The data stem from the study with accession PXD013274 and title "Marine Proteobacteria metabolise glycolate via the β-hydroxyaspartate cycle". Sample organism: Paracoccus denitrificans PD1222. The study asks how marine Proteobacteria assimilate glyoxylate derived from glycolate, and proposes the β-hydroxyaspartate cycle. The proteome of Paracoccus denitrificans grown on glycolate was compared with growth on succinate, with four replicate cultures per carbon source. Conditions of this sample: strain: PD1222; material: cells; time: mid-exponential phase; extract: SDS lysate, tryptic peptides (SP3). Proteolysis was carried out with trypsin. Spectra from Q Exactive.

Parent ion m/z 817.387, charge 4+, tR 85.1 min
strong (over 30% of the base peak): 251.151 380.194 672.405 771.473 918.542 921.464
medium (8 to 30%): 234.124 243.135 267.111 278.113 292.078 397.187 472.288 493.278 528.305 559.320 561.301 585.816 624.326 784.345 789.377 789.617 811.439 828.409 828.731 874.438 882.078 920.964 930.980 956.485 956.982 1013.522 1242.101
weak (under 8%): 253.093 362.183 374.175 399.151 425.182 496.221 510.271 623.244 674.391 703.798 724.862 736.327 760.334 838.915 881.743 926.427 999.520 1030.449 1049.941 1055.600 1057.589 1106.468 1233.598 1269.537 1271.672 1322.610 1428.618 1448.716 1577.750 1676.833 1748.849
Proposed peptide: LHEIMC(+57.02)PADDSHLAVEYDDHFVLSPSIR, probability 0.99
Modified residues: carbamidomethylation on C6
Chemical formula: C143H216N38O46S2
Calculated mass: 3265.5172 Da
Intensity explained: 71%
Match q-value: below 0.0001
Order not fixed by the main ion series: L1-H2, P7-S11, Y17-D18, P25-R28
Ions assigned:
y4 472.288
y5 559.320
y6 672.405
y7 771.473
y8 918.542
y9 1055.600
y9 2+ 528.305
y10 2+ 585.816
y12 1448.716
y12 2+ 724.862
y13 1577.750
y13 2+ 789.377
y14 1676.833
y14 2+ 838.915
y15 2+ 874.438
y16 2+ 930.980
y17 2+ 999.520
y22 2+ 1242.101
y22 3+ 828.409
y23 3+ 881.743
b2 251.151
b3 380.194
b4 493.278
b5 624.326
b6 784.345
b11 1269.537
b12 2+ 703.798
b13 2+ 760.334
b19 2+ 1106.468
y22-NH3 2+ 1233.598
b3-H2O 362.183
internal EI 243.135
internal DH 253.093
internal HE 267.111
internal MC(+57.02) 292.078
internal EIM 374.175
internal PADD 399.151
internal PADDSH 623.244
y23 3+ iso1 882.078